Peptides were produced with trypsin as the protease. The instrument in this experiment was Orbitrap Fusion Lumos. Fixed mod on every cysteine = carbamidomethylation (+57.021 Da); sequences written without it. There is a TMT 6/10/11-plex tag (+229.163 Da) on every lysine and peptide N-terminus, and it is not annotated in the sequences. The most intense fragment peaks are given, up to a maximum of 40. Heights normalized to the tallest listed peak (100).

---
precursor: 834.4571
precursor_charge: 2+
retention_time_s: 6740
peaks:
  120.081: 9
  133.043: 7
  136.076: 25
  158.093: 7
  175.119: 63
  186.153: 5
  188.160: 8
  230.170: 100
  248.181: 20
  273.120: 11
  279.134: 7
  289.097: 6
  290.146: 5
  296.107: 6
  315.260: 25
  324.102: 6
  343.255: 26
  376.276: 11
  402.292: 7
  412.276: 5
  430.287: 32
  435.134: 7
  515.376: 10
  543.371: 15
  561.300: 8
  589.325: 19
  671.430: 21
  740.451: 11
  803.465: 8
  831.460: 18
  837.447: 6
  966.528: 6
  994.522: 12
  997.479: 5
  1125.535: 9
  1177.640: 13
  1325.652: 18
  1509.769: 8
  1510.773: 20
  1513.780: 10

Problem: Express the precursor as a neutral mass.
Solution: (m/z − 1.00728) × 2 = 1666.900 Da.

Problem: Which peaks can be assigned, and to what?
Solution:
- 175.119: y1 +R
- 290.146: y2 +D
- 561.300: y5 +SAL
- 837.447: y7 +YL
- 997.479: y8 +C
- 1125.535: y9 +Q
- 1325.652: y11 +SI
- 343.255: b1 +L
- 430.287: b2 +S
- 543.371: b3 +I
- 671.430: b4 +Q
- 831.460: b5 +C
- 994.522: b6 +Y
- 158.093: y1-NH3
- 273.120: y2-NH3
- 412.276: b2-H2O
- 315.260: a1
- 402.292: a2
- 515.376: a3
- 803.465: a5
- 966.528: a6
- 289.097: QC internal
- 296.107: CY-CO internal
- 324.102: CY internal
- 133.043: immonium C(cam)
- 136.076: immonium Y
- 230.170: cleaved tag

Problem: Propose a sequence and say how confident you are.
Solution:
- LSIQCYLSALDR, probability 0.99

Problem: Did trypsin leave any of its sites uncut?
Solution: Zero missed sites.

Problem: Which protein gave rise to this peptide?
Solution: Hydroxymethylglutaryl-CoA synthase, cytoplasmic (Hmgcs1, Q8JZK9), residues 220 to 231.